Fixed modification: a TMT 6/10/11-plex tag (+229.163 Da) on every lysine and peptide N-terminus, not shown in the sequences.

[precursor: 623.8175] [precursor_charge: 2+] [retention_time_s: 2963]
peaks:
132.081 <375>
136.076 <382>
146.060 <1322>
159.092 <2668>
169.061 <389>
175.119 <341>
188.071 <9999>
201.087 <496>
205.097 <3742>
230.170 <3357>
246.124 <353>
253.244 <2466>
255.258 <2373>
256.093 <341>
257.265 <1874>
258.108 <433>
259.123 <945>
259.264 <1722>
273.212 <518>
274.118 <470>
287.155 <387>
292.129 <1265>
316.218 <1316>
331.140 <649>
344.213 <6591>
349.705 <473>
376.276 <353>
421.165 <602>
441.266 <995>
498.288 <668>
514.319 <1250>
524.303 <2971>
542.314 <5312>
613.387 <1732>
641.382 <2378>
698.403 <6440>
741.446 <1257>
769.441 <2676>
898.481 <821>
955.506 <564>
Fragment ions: 344.213 b1 | 698.403 b5 | 542.314 b3 | 205.097 y1 | 230.170 tag ion | 524.303 b3-H2O | 769.441 b6 | 159.092 immonium W | 641.382 b4 | 613.387 a4 | 316.218 a1 | 292.129 y2 | 741.446 a6 | 514.319 a3 | 441.266 b2 | 898.481 b7 | 331.140 y3-H2O | 955.506 b8 | 201.087 int. AE | 274.118 y2-H2O | 258.108 int. GAE
Hits:
1) NPTVGAEGSW (prob. 99%)
PTMs: only the fixed ones
Calculated monoisotopic mass: 1245.6193 Da
Precursor mass error: +1.0 ppm
Backbone bonds with an ion: 9 of 9
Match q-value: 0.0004
Precursor neutral mass: 1245.620 Da

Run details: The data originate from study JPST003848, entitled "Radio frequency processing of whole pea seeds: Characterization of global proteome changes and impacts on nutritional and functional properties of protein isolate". Sample source (organism): Lathyrus oleraceus subsp. oleraceus. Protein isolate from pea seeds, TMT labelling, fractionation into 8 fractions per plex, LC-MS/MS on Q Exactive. Sample details: material: seed protein isolate. Cleavage enzyme: trypsin. What were the spectra measured on? Q Exactive.